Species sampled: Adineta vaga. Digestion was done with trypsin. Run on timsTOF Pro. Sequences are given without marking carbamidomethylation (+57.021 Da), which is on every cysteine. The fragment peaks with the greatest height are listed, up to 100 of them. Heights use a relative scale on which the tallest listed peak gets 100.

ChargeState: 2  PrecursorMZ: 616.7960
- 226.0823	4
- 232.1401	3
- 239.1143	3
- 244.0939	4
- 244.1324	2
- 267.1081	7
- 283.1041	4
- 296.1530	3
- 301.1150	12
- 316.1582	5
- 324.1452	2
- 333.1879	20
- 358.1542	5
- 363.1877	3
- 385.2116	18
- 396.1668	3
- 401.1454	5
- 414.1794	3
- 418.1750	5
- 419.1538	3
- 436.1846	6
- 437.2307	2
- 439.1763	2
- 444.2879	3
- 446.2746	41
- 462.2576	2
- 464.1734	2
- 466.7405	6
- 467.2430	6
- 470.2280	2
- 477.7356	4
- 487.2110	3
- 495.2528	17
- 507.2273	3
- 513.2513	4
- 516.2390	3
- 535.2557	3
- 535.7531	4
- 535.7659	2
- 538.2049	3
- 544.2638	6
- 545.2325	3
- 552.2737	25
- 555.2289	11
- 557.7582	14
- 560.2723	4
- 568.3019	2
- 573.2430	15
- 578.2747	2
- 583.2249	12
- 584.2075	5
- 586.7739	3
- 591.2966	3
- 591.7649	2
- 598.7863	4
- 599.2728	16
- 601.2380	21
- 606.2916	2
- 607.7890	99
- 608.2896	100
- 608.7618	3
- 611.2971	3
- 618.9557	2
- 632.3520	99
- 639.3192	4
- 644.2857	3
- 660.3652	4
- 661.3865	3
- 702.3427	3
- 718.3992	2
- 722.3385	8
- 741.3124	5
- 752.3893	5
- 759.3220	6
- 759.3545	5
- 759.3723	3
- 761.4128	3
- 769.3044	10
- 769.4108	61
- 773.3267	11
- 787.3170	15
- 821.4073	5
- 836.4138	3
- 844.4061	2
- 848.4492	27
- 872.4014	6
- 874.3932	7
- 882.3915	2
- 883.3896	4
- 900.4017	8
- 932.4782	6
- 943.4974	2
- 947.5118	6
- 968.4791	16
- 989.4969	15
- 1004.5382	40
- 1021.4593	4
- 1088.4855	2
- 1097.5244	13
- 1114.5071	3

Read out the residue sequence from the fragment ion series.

Precursor neutral mass is 1231.577 Da (m/z 616.7960, charge state 2+).

For the y series, read from the C-terminus and start from water plus a proton (19.018):
y2 232.1401: +213.1223 = maybe G + R, or N + V; order not shown
y3 333.1879: +101.0478 = T
y4 446.2746: +113.0867 = L/I
y5 632.3520: +186.0774 = W
y6 769.4108: +137.0588 = H
y7 932.4782: +163.0674 = Y
y8 989.4969: +57.0187 = G
Difference between MH+ and the last y ion: 243.09 = maybe D + Q, or E + N, or G + W; order not shown

b series, N-terminal end first, starting from the mass of a proton (1.007):
b2 244.0939: +243.0866 = maybe D + Q, or E + N, or G + W; order not shown
b3 301.1150: +57.0211 = G
b4 464.1734: +163.0584 = Y
b5 601.2380: +137.0646 = H
b6 787.3170: +186.0790 = W
b7 900.4017: +113.0847 = L/I
From the last b ion up to MH+ less water: 314.17 = maybe K + W; order not shown

So far the sequence reads <243.0866>GYHWLT<213.1223>, with masses in place of the unread parts. I and L are not distinguished.

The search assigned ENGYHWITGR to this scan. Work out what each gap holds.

243.0866 Da is EN, whose residues add up to 243.086.
213.1223 Da is GR, whose residues add up to 213.123.
Calculated mass 1231.573 Da; observed 1231.577 Da.

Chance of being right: 99%
Matched peaks:
226.08,b(2)-H2O
232.14,y(2)
244.09,b(2)
283.10,b(3)-H2O
296.15,int HW-CO
301.12,b(3)
316.16,y(3)-NH3
324.15,int HW
333.19,y(3)
358.15,int GYH
385.21,y(6)++
436.18,a(4)
437.23,int HWI
446.27,y(4)
464.17,b(4)
466.74,y(7)++
467.24,y(7)++ M+1
487.21,int YHW
495.25,y(8)++
552.27,y(9)++
573.24,a(5)
583.22,b(5)-H2O
584.21,b(5)-NH3
601.24,b(5)
607.79,precursor-H2O++
608.29,precursor-H2O++ M+1
632.35,y(5)
752.39,y(6)-NH3
759.32,a(6)
769.30,b(6)-H2O
769.41,y(6)
787.32,b(6)
882.39,b(7)-H2O
900.40,b(7)
932.48,y(7)
989.50,y(8)
Likely co-fragmented peptide: HEFVMEVTDK (2+, m/z 617.80): b(2) 267.11, y(3) 363.19, b(3) 414.18, y(4) 462.26, y(5) 591.30, b(5) 644.29, y(6) 722.34, b(6) 773.33, y(7) 821.41, b(7) 872.40, y(8) 968.48, y(9) 1097.52